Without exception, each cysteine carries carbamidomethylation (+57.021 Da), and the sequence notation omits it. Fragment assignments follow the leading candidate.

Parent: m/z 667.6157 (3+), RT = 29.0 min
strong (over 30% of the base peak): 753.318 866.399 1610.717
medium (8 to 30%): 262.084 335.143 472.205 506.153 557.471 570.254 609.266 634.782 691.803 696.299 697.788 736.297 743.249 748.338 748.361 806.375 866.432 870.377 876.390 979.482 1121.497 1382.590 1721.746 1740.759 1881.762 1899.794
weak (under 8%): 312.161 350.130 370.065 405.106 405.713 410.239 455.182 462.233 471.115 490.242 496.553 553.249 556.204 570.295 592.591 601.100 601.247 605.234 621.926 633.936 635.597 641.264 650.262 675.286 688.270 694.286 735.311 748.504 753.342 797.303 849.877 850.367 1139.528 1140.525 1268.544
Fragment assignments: y2 +CR at 335.143, y3 +H at 472.205, y4 +H at 609.266, y5 +S at 696.299, y6 +G at 753.318, y7 +L at 866.399, y8 +L at 979.482, y8²⁺ at 490.242, y9 +C at 1139.528, y9²⁺ at 570.254, y10 +E at 1268.544, y10²⁺ at 634.782, y11 +N at 1382.590, y11²⁺ at 691.803, y12²⁺ +I at 748.338, y13 +D at 1610.717, y14²⁺ +E at 870.377, y15 +C at 1899.794, b2 +TC at 262.084, b4 +ED at 506.153, y3-NH3 at 455.182, y6-H2O at 735.311, y6-NH3 at 736.297, y9-H2O at 1121.497, y14-H2O at 1721.746, y15-H2O at 1881.762, int(CED) at 405.106, y9+i at 1140.525
Best hit: TCEDINECLLGSHHCR
Probability: 99%
Modifications: only the fixed ones
Calculated mass: 1999.8299 Da
Mass error: -2.3 ppm
Explained intensity: 68%
Bonds covered: 14 of 15
Observed mass: 1999.825 Da

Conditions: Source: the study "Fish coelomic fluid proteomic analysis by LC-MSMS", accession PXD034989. Peptides were produced with trypsin as the protease. Spectra were acquired on timsTOF Pro.